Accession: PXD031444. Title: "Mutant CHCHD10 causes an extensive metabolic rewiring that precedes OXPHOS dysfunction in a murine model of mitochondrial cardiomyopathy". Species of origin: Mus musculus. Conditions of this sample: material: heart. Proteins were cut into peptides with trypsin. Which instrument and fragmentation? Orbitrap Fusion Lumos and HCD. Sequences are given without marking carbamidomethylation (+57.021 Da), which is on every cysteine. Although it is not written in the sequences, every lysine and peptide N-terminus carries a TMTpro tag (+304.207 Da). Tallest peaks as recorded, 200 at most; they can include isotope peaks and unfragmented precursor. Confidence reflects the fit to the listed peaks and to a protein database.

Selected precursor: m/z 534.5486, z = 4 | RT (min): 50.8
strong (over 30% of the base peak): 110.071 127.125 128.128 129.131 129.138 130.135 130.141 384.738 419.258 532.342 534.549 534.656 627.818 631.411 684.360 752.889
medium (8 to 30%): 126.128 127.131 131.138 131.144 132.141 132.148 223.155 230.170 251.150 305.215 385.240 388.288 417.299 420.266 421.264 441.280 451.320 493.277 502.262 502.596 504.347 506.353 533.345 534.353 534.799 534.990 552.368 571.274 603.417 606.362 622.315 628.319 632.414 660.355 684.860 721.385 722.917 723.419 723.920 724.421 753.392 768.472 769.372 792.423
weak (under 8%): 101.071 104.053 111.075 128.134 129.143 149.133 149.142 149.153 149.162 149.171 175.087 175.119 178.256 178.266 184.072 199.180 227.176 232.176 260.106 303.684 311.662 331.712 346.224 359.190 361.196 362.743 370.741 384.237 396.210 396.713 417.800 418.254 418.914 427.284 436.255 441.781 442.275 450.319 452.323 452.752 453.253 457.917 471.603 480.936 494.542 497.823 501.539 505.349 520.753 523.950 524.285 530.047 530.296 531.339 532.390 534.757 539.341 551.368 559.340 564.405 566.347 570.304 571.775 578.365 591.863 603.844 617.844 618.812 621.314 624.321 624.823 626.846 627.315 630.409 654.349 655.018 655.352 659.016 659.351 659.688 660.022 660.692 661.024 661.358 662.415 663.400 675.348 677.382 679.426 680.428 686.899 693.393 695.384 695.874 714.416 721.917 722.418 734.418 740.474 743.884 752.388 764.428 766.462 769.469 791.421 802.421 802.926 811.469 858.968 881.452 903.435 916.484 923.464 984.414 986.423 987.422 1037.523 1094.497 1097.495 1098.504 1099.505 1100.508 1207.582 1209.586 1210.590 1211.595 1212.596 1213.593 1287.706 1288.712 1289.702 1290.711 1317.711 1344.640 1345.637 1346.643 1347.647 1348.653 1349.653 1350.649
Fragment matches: 110.07 immonium H, 111.08 immonium H M+1, 126.13 reporter, 127.13 reporter, 127.13 reporter, 128.13 reporter, 128.13 reporter, 129.13 reporter, 129.14 reporter, 129.14 reporter, 130.14 reporter, 130.14 reporter, 131.14 reporter, 131.14 reporter, 132.14 reporter, 132.15 reporter, 199.18 internal II-CO, 223.16 internal HI-CO, 227.18 internal II, 251.15 internal HI, 305.22 cleaved tag, 384.74 b4^2, 385.24 b4^2 M+1, 419.26 b1, 441.28 b5^2, 441.78 b5^2 M+1, 480.94 b10^3, 497.82 b6^2, 502.26 y10^3, 502.60 y10^3 M+1, 504.35 a2, 505.35 a2 M+1, 520.75 y6^2, 523.95 b11^3, 524.29 b11^3 M+1, 530.05 parent-H2O^4, 530.30 parent-NH3^4, 532.34 b2, 533.35 b2 M+1, 534.55 parent^4, 534.80 parent^4 M+1, 539.34 b7-H2O^2, 566.35 y2, 571.27 y7^2, 571.78 y7^2 M+1, 603.42 a3, 618.81 y8-H2O^2, 627.82 y8^2, 628.32 y8^2 M+1, 631.41 b3, 632.41 b3 M+1, 675.35 y9-H2O^2, 677.38 y3-H2O, 684.36 y9^2, 684.86 y9^2 M+1, 695.38 y3, 740.47 a4, 743.88 y10-H2O^2, 752.89 y10^2, 753.39 y10^2 M+1, 768.47 b4, 769.47 b4 M+1, 802.42 y11^2, 802.93 y11^2 M+1, 858.97 y12^2, 903.44 y5
Rank 1: NLVHIITHGEEKD with a sodium ion in place of a proton (+21.982 Da); the site is not settled (0.90)
Protein match: Myosin regulatory light chain 2, ventricular/cardiac muscle isoform (Myl2, P51667)
Location: 154-166